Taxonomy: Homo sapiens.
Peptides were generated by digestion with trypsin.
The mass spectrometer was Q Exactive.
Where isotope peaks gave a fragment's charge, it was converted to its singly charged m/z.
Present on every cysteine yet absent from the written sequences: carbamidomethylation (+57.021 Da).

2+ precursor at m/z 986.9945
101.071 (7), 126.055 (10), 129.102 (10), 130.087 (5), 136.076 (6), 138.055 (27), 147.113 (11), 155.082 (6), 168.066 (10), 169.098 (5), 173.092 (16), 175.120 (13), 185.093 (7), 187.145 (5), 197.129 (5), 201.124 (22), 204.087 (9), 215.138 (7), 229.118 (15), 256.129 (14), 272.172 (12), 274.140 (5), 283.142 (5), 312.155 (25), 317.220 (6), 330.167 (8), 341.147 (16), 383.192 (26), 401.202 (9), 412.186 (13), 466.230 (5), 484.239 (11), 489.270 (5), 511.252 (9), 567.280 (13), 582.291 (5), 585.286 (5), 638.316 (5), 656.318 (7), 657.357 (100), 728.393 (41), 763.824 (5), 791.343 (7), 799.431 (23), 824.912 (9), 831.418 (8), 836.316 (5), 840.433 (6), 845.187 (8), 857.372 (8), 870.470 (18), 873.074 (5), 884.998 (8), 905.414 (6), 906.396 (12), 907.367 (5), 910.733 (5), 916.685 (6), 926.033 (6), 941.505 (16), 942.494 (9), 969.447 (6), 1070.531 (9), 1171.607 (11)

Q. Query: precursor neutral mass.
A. It is 1971.974 Da, since (m/z − 1.00728) × 2 gives that value.

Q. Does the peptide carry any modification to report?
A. No modifications to list.

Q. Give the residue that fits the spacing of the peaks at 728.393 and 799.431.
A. Delta = 71.038; match: alanine (A) (residue mass 71.037).

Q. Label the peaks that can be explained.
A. 101.071 (imm(Q)), 129.102 (y1-H2O), 130.087 (y1-NH3), 147.113 (y1), 155.082 (int TA-H2O), 169.098 (int AP), 173.092 (int TA), 187.145 (int IT-CO), 197.129 (int IT-H2O), 201.124 (a2), 215.138 (int IT), 229.118 (b2), 256.129 (int TAT-H2O), 274.140 (int TAT), 312.155 (b3-H2O), 317.220 (y3), 330.167 (b3), 341.147 (int PAGD), 383.192 (b4-H2O), 401.202 (b4), 412.186 (int PAGDA), 484.239 (b5-H2O), 489.270 (y5), 511.252 (int PAGDAV), 585.286 (b6-H2O), 656.318 (b7-H2O), 657.357 (y7), 728.393 (y8), 799.431 (y9), 870.470 (y10), 941.505 (y11), 1070.531 (y12), 1171.607 (y13)

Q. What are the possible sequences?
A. DITATTAQTEAAAAPAGDAVK - 99%

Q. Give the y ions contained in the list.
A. y1, y3, y5, y7, y8, y9, y10, y11, y12 and y13.